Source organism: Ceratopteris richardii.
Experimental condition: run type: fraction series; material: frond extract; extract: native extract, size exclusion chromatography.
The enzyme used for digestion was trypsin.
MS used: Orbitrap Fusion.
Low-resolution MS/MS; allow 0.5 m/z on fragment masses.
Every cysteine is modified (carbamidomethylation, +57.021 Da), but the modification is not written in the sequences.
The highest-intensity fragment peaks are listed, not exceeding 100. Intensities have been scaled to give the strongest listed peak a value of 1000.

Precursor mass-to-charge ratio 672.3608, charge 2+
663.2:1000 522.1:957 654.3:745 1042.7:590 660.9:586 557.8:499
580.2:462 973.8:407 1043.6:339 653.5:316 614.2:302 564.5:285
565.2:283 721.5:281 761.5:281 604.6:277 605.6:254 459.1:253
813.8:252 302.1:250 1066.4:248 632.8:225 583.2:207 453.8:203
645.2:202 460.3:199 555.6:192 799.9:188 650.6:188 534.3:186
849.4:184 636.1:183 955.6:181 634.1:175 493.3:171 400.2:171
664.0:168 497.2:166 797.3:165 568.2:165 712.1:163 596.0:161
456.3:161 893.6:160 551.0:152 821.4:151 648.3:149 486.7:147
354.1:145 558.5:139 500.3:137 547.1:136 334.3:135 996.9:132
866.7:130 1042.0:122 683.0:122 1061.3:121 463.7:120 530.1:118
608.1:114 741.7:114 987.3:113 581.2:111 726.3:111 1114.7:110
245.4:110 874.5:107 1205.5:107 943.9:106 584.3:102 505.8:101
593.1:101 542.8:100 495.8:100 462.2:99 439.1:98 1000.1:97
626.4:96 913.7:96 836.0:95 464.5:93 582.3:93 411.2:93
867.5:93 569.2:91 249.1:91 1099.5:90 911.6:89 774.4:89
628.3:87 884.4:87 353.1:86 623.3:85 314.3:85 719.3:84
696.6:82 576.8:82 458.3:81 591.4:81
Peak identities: [(547.1, "y6"), (761.5, "y8 +TL"), (874.5, "y9 +I"), (1042.7, "y11 +PA"), (522.1, "y11(2+)"), (557.8, "y12(2+) +A"), (302.1, "b3 +TEA"), (583.2, "b6 +PAI"), (797.3, "b8 +TL"), (884.4, "b9 +S"), (955.6, "b10 +A"), (565.2, "b6-H2O"), (663.2, "precursor-H2O(2+)"), (584.3, "b6+i"), (1043.6, "y11+i")]
Plausible peptides:
  TEAPAITLSANAGK (prob. 98%)
Chemical formula: C57H98N16O21; Precursor error: -1.6 ppm; Intensity explained: 27%; Backbone bonds with an ion: 7 of 13; Source protein: Uncharacterized protein (KP509_27G031300, A0A8T2RH78); Residues: 187-200; Measured neutral mass: 1342.707 Da; Order taken from the database: T1-E2, P4-A5, T7-L8, N11-K14